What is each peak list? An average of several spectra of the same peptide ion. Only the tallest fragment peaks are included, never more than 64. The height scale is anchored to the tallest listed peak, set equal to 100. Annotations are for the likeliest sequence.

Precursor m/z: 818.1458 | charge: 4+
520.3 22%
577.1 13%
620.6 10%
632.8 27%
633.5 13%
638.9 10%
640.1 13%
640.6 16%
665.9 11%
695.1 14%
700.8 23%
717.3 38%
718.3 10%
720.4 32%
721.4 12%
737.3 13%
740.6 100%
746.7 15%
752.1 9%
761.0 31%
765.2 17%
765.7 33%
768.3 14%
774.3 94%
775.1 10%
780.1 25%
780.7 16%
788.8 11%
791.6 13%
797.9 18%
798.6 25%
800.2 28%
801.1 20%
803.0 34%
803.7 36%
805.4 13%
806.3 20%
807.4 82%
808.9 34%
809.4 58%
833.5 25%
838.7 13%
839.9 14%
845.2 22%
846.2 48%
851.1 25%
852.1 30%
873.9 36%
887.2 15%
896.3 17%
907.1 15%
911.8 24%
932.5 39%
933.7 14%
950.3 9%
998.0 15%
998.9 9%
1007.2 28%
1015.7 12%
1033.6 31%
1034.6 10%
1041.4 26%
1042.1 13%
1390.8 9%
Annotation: y4 (520.3), y5 (633.5), y6 (720.4), y7 (833.5), y8 (932.5), y9 (1033.6), y14^2+ (797.9), y16^2+ (896.3), y21^3+ (808.9), y22^3+ (852.1), b6 (717.3), b7 (846.2), b15^2+ (907.1), b17^2+ (1007.2), b17-H2O^2+ (998.0), b18-H2O^2+ (1041.4), b6 13C (718.3), y6 13C (721.4), y9 13C (1034.6)
Call: SC[Carbamidomethyl]RPTDEAC[Carbamidomethyl]MRDPVHTVSHTVISLPTFR (very high)
Intensity explained: 30%
Bonds covered: 12 of 27
Order taken from the database: S1-D6, A8-D12, P13-V14, T16-V17, S18-H19, P25-R28

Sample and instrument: This sample is of Rattus norvegicus origin. MS2 fragmentation method: CID. Expect fragment mass errors of up to 0.5 m/z.